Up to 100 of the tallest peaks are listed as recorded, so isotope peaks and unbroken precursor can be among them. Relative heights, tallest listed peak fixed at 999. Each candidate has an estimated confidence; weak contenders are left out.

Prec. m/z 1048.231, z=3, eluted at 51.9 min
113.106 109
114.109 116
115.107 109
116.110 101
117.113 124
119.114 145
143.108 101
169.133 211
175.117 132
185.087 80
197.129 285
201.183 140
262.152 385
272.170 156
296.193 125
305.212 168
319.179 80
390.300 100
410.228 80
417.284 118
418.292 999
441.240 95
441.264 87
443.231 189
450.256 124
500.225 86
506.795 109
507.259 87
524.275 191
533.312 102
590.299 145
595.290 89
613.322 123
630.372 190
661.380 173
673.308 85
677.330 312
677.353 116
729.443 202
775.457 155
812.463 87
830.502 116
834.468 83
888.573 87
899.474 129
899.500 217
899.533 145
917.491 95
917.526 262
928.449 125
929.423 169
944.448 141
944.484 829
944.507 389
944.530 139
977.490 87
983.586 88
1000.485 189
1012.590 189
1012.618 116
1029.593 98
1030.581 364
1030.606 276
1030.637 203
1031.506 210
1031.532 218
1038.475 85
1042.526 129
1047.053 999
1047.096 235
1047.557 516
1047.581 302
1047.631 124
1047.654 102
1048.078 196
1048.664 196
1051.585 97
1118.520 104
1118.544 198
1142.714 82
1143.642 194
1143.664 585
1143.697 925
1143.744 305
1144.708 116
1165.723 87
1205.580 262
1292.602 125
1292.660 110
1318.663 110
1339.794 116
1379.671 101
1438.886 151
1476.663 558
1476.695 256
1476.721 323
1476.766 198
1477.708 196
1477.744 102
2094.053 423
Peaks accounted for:
- 175.117: y1 +R
- 272.170: y2 +P
- 443.231: y4 +GN
- 590.299: y5 +F
- 677.330: y6 +S
- 944.484: y9 +PGL
- 1031.532: y10 +S
- 1118.544: y11 +S
- 1205.580: y12 +S
- 1292.602: y13 +S
- 1379.671: y14 +S
- 1476.695: y15 +P
- 1000.485: y20++
- 418.292: b1 +[iTRAQ8plex]-L
- 630.372: b3 +PD
- 729.443: b4 +V
- 830.502: b5 +T
- 917.526: b6 +S
- 1030.606: b7 +L
- 1143.697: b8 +I
- 1339.794: b10 +PV
- 1438.886: b11 +V
- 507.259: y10-H2O++
- 812.463: b5-H2O
- 899.500: b6-H2O
- 1012.590: b7-H2O
- 390.300: a1
- 1042.526: p-NH3+++
- 296.193: internal PVV
- 305.212: tag ion
- 113.106: reporter ion
- 114.109: reporter ion
- 115.107: reporter ion
- 116.110: reporter ion
- 117.113: reporter ion
- 119.114: reporter ion
- 1144.708: b8 iso1
- 1477.708: y15 iso1
First choice: [iTRAQ8plex]-LPDVTSLIPVVNNPSSSSSPGLSFGNPR [99%]
Modified residues: an iTRAQ 8-plex tag on the N-terminus
Formula: C131[13C]7H224N37[15N]O45
Explained intensity: 42%
Bonds covered: 21 of 27
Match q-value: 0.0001
Protein match: NAD(P)-binding domain-containing protein (Ahy_B03g068348, A0A445A9P7)
Protein positions: 72-99
Observed mass: 3141.671 Da

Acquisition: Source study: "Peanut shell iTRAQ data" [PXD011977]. Organism(s): Arachis hypogaea. The sample: run type: fraction series; material: shell; extract: high-pH reversed-phase peptide fraction; itraq channels: mixed treatment conditions. Digestion of the proteins employed trypsin. These spectra were measured on TripleTOF 5600.